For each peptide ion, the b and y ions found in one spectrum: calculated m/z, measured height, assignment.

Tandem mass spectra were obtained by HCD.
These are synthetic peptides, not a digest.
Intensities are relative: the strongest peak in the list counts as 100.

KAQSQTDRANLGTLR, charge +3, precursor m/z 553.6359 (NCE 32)
<peak mz="175.119" i="10"/> <y1>
<peak mz="200.139" i="7"/> <b2>
<peak mz="328.198" i="4"/> <b3>
<peak mz="446.272" i="6"/> <y4>
<peak mz="450.772" i="18"/> <y8 2+>
<peak mz="458.236" i="2"/> <b8 2+>
<peak mz="508.286" i="3"/> <y9 2+>
<peak mz="550.776" i="2"/> <b10 2+>
<peak mz="558.810" i="10"/> <y10 2+>
<peak mz="622.839" i="9"/> <y11 2+>
<peak mz="635.829" i="1"/> <b12 2+>
<peak mz="666.355" i="42"/> <y12 2+>
<peak mz="673.399" i="2"/> <y6>
<peak mz="686.352" i="3"/> <b13 2+>
<peak mz="730.384" i="58"/> <y13 2+>
<peak mz="742.894" i="1"/> <b14 2+>
<peak mz="744.436" i="3"/> <y7>
<peak mz="759.363" i="2"/> <b7>
<peak mz="765.903" i="100"/> <y14 2+>

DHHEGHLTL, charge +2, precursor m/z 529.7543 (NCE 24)
<peak mz="132.102" i="6"/> <y1>
<peak mz="233.150" i="38"/> <y2>
<peak mz="253.093" i="48"/> <b2>
<peak mz="346.234" i="6"/> <y3>
<peak mz="357.141" i="16"/> <b6 2+>
<peak mz="390.152" i="8"/> <b3>
<peak mz="403.711" i="7"/> <y7 2+>
<peak mz="413.683" i="61"/> <b7 2+>
<peak mz="464.207" i="100"/> <b8 2+>
<peak mz="472.241" i="62"/> <y8 2+>
<peak mz="519.195" i="6"/> <b4>
<peak mz="540.314" i="5"/> <y5>
<peak mz="669.357" i="11"/> <y6>
<peak mz="713.275" i="29"/> <b6>
<peak mz="806.416" i="45"/> <y7>
<peak mz="826.359" i="34"/> <b7>

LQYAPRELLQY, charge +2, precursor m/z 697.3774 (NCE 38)
<peak mz="182.081" i="20"/> <y1>
<peak mz="242.150" i="82"/> <b2>
<peak mz="310.140" i="6"/> <y2>
<peak mz="405.213" i="13"/> <b3>
<peak mz="429.727" i="2"/> <b7 2+>
<peak mz="476.250" i="2"/> <b4>
<peak mz="729.404" i="4"/> <b6>
<peak mz="821.452" i="3"/> <y6>
<peak mz="858.447" i="13"/> <b7>
<peak mz="918.504" i="57"/> <y7>
<peak mz="971.531" i="44"/> <b8>
<peak mz="989.541" i="51"/> <y8>
<peak mz="1084.615" i="20"/> <b9>
<peak mz="1152.605" i="100"/> <y9>
<peak mz="1212.674" i="4"/> <b10>
<peak mz="1280.663" i="3"/> <y10>

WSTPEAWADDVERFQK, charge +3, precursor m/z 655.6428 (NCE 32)
<peak mz="147.113" i="12"/> <y1>
<peak mz="274.119" i="13"/> <b2>
<peak mz="275.171" i="3"/> <y2>
<peak mz="289.674" i="2"/> <y4 2+>
<peak mz="375.166" i="3"/> <b3>
<peak mz="403.730" i="9"/> <y6 2+>
<peak mz="422.240" i="4"/> <y3>
<peak mz="461.243" i="8"/> <y7 2+>
<peak mz="518.757" i="5"/> <y8 2+>
<peak mz="554.275" i="15"/> <y9 2+>
<peak mz="578.341" i="12"/> <y4>
<peak mz="647.315" i="25"/> <y10 2+>
<peak mz="672.299" i="2"/> <b6>
<peak mz="682.833" i="33"/> <y11 2+>
<peak mz="707.383" i="14"/> <y5>
<peak mz="747.355" i="21"/> <y12 2+>
<peak mz="795.881" i="100"/> <y13 2+>
<peak mz="806.452" i="17"/> <y6>
<peak mz="846.405" i="20"/> <y14 2+>
<peak mz="889.921" i="16"/> <y15 2+>
<peak mz="909.908" i="1"/> <b15 2+>
<peak mz="921.479" i="18"/> <y7>
<peak mz="1036.506" i="25"/> <y8>
<peak mz="1107.543" i="35"/> <y9>
<peak mz="1293.622" i="19"/> <y10>
<peak mz="1364.659" i="12"/> <y11>
<peak mz="1493.702" i="2"/> <y12>
<peak mz="1590.755" i="2"/> <y13>

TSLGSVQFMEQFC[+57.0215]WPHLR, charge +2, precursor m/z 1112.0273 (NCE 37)
<peak mz="175.119" i="32"/> <y1>
<peak mz="189.087" i="12"/> <b2>
<peak mz="288.203" i="11"/> <y2>
<peak mz="425.262" i="8"/> <y3>
<peak mz="522.315" i="100"/> <y4>
<peak mz="708.394" i="29"/> <y5>
<peak mz="868.425" i="27"/> <y6>
<peak mz="1015.493" i="31"/> <y7>
<peak mz="1143.552" i="25"/> <y8>
<peak mz="1272.594" i="37"/> <y9>
<peak mz="1403.635" i="33"/> <y10>
<peak mz="1550.703" i="33"/> <y11>
<peak mz="1678.762" i="24"/> <y12>
<peak mz="1777.830" i="9"/> <y13>

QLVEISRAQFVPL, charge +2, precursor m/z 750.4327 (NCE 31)
<peak mz="132.102" i="1"/> <y1>
<peak mz="229.155" i="100"/> <y2>
<peak mz="242.150" i="11"/> <b2>
<peak mz="328.223" i="3"/> <y3>
<peak mz="341.218" i="4"/> <b3>
<peak mz="449.261" i="2"/> <b8 2+>
<peak mz="470.261" i="2"/> <b4>
<peak mz="513.291" i="7"/> <b9 2+>
<peak mz="586.825" i="7"/> <b10 2+>
<peak mz="826.478" i="1"/> <b7>
<peak mz="897.515" i="1"/> <b8>
<peak mz="917.520" i="4"/> <y8>
<peak mz="1025.574" i="5"/> <b9>
<peak mz="1159.647" i="6"/> <y10>
<peak mz="1172.642" i="9"/> <b10>
<peak mz="1258.715" i="9"/> <y11>
<peak mz="1271.711" i="37"/> <b11>

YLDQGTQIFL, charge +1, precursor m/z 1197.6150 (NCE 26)
<peak mz="277.155" i="4"/> <b2>
<peak mz="279.170" i="2"/> <y2>
<peak mz="392.182" i="5"/> <b3>
<peak mz="392.254" i="2"/> <y3>
<peak mz="520.240" i="10"/> <b4>
<peak mz="520.313" i="7"/> <y4>
<peak mz="577.262" i="7"/> <b5>
<peak mz="621.361" i="2"/> <y5>
<peak mz="678.309" i="16"/> <b6>
<peak mz="806.368" i="64"/> <b7>
<peak mz="919.452" i="100"/> <b8>
<peak mz="921.468" i="5"/> <y8>
<peak mz="1066.520" i="32"/> <b9>

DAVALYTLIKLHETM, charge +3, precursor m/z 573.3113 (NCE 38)
<peak mz="150.058" i="26"/> <y1>
<peak mz="187.071" i="100"/> <b2>
<peak mz="251.106" i="23"/> <y2>
<peak mz="286.140" i="31"/> <b3>
<peak mz="357.177" i="7"/> <b4>
<peak mz="436.239" i="3"/> <y7 2+>
<peak mz="492.781" i="6"/> <y8 2+>
<peak mz="517.208" i="37"/> <y4>
<peak mz="543.305" i="9"/> <y9 2+>
<peak mz="624.836" i="13"/> <y10 2+>
<peak mz="630.292" i="19"/> <y5>
<peak mz="681.378" i="7"/> <y11 2+>
<peak mz="716.897" i="6"/> <y12 2+>
<peak mz="758.387" i="34"/> <y6>
<peak mz="871.471" i="29"/> <y7>
<peak mz="984.555" i="17"/> <y8>
<peak mz="1085.602" i="30"/> <y9>
<peak mz="1248.666" i="10"/> <y10>

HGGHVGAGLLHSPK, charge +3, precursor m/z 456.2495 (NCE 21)
<peak mz="147.113" i="3"/> <y1>
<peak mz="195.088" i="5"/> <b2>
<peak mz="234.632" i="1"/> <y4 2+>
<peak mz="244.166" i="13"/> <y2>
<peak mz="244.622" i="13"/> <b5 2+>
<peak mz="273.133" i="24"/> <b6 2+>
<peak mz="291.174" i="2"/> <y5 2+>
<peak mz="308.651" i="20"/> <b7 2+>
<peak mz="331.198" i="11"/> <y3>
<peak mz="337.162" i="17"/> <b8 2+>
<peak mz="347.716" i="3"/> <y6 2+>
<peak mz="376.227" i="3"/> <y7 2+>
<peak mz="389.168" i="31"/> <b4>
<peak mz="393.704" i="19"/> <b9 2+>
<peak mz="411.745" i="3"/> <y8 2+>
<peak mz="440.256" i="9"/> <y9 2+>
<peak mz="450.246" i="100"/> <b10 2+>
<peak mz="468.257" i="10"/> <y4>
<peak mz="488.236" i="5"/> <b5>
<peak mz="489.790" i="24"/> <y10 2+>
<peak mz="518.775" i="17"/> <b11 2+>
<peak mz="545.258" i="2"/> <b6>
<peak mz="562.291" i="21"/> <b12 2+>
<peak mz="581.341" i="12"/> <y5>
<peak mz="586.830" i="4"/> <y12 2+>
<peak mz="610.818" i="1"/> <b13 2+>
<peak mz="615.341" i="18"/> <y13 2+>
<peak mz="673.316" i="2"/> <b8>
<peak mz="694.425" i="4"/> <y6>
<peak mz="751.446" i="16"/> <y7>
<peak mz="786.401" i="3"/> <b9>
<peak mz="822.483" i="8"/> <y8>
<peak mz="879.505" i="19"/> <y9>
<peak mz="899.485" i="4"/> <b10>

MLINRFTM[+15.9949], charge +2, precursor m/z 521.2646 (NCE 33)
<peak mz="166.053" i="15"/> <y1>
<peak mz="245.132" i="35"/> <b2>
<peak mz="267.101" i="8"/> <y2>
<peak mz="358.216" i="3"/> <b3>
<peak mz="399.202" i="2"/> <y6 2+>
<peak mz="414.169" i="2"/> <y3>
<peak mz="570.270" i="6"/> <y4>
<peak mz="628.360" i="7"/> <b5>
<peak mz="684.313" i="56"/> <y5>
<peak mz="775.428" i="4"/> <b6>
<peak mz="797.397" i="100"/> <y6>
<peak mz="876.476" i="5"/> <b7>
<peak mz="910.482" i="25"/> <y7>

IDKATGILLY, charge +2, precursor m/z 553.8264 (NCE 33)
<peak mz="182.081" i="72"/> <y1>
<peak mz="229.118" i="3"/> <b2>
<peak mz="295.165" i="45"/> <y2>
<peak mz="350.205" i="4"/> <b7 2+>
<peak mz="357.213" i="5"/> <b3>
<peak mz="406.747" i="3"/> <b8 2+>
<peak mz="408.249" i="1"/> <y3>
<peak mz="428.250" i="8"/> <b4>
<peak mz="529.298" i="6"/> <b5>
<peak mz="586.320" i="20"/> <b6>
<peak mz="699.404" i="91"/> <b7>
<peak mz="750.440" i="1"/> <y7>
<peak mz="812.488" i="100"/> <b8>
<peak mz="878.535" i="4"/> <y8>
<peak mz="925.572" i="13"/> <b9>
<peak mz="993.562" i="3"/> <y9>

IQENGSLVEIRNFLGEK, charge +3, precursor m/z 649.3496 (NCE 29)
<peak mz="147.113" i="7"/> <y1>
<peak mz="242.150" i="36"/> <b2>
<peak mz="333.177" i="6"/> <y3>
<peak mz="371.193" i="6"/> <b3>
<peak mz="446.261" i="2"/> <y4>
<peak mz="488.782" i="4"/> <y8 2+>
<peak mz="553.304" i="4"/> <y9 2+>
<peak mz="602.838" i="6"/> <y10 2+>
<peak mz="659.380" i="7"/> <y11 2+>
<peak mz="702.896" i="4"/> <y12 2+>
<peak mz="731.407" i="14"/> <y13 2+>
<peak mz="788.428" i="25"/> <y14 2+>
<peak mz="852.949" i="100"/> <y15 2+>
<peak mz="863.473" i="2"/> <y7>
<peak mz="900.468" i="2"/> <b16 2+>
<peak mz="916.979" i="17"/> <y16 2+>
<peak mz="976.557" i="2"/> <y8>
<peak mz="1105.600" i="2"/> <y9>
<peak mz="1204.668" i="1"/> <y10>

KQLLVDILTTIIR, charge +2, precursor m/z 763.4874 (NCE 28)
<peak mz="175.119" i="11"/> <y1>
<peak mz="257.161" i="18"/> <b2>
<peak mz="288.203" i="5"/> <y2>
<peak mz="370.245" i="32"/> <b3>
<peak mz="401.287" i="4"/> <y3>
<peak mz="483.329" i="37"/> <b4>
<peak mz="502.335" i="9"/> <y4>
<peak mz="582.397" i="39"/> <b5>
<peak mz="603.382" i="27"/> <y5>
<peak mz="697.424" i="23"/> <b6>
<peak mz="699.440" i="21"/> <y12 2+>
<peak mz="716.466" i="38"/> <y6>
<peak mz="810.508" i="12"/> <b7>
<peak mz="829.551" i="43"/> <y7>
<peak mz="923.592" i="10"/> <b8>
<peak mz="944.578" i="100"/> <y8>
<peak mz="1024.640" i="2"/> <b9>
<peak mz="1043.646" i="89"/> <y9>
<peak mz="1125.688" i="2"/> <b10>
<peak mz="1156.730" i="62"/> <y10>
<peak mz="1238.772" i="2"/> <b11>
<peak mz="1269.814" i="84"/> <y11>
<peak mz="1351.856" i="3"/> <b12>
<peak mz="1397.873" i="24"/> <y12>